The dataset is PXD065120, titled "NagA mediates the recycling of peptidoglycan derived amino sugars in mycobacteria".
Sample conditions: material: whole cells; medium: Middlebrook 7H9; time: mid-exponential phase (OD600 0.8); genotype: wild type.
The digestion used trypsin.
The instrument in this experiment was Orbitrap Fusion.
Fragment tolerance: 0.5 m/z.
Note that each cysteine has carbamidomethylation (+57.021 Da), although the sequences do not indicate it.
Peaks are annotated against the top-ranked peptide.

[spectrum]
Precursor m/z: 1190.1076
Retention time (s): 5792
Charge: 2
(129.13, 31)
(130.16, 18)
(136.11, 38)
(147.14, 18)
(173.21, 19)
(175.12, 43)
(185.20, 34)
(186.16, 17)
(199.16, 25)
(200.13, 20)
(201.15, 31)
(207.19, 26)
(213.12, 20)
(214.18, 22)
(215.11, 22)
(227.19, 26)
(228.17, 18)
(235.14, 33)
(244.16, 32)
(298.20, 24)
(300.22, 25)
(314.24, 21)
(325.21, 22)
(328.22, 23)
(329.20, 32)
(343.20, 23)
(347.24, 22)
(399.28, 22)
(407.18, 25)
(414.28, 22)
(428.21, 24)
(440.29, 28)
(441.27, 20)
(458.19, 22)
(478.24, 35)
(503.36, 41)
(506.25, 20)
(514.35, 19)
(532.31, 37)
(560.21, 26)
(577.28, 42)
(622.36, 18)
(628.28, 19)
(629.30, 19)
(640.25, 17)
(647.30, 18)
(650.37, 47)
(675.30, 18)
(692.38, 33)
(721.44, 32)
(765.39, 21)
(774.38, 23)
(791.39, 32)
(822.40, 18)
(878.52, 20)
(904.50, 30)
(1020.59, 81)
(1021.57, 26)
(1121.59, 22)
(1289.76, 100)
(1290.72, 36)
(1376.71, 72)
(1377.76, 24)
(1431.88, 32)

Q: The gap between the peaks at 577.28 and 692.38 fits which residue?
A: The gap is 115.10, which matches aspartate (D), residue mass 115.03.

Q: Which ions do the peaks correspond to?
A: y1-H2O+ (129.13), Imm-Y (136.11), y1+ (147.14), a2+ (207.19), b2+ (235.14), y4-H2O+ (428.21), b4+ (478.24), y5+ (503.36), b5-NH3+ (560.21), b5+ (577.28), y6+ (650.37), b6-NH3+ (675.30), b6+ (692.38), y7+ (721.44), b7-NH3+ (774.38), b7+ (791.39), y8+ (822.40), b8+ (904.50), y10+ (1020.59), y10+ iso1 (1021.57), y11+ (1121.59), y13+ (1289.76), y13+ iso1 (1290.72), y14+ (1376.71), y14+ iso1 (1377.76)

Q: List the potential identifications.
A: AYENVDVLVSPATPTTAFGLGEK
Probability: 99%

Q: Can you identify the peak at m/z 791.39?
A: The ion b7+ gives the peak at m/z 791.39; it corresponds to the first 7 residues (AYENVDV), charge 1+.

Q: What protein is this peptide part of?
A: Glutamyl-tRNA(Gln) amidotransferase subunit A (gatA, I7FB57), residues 401 to 423.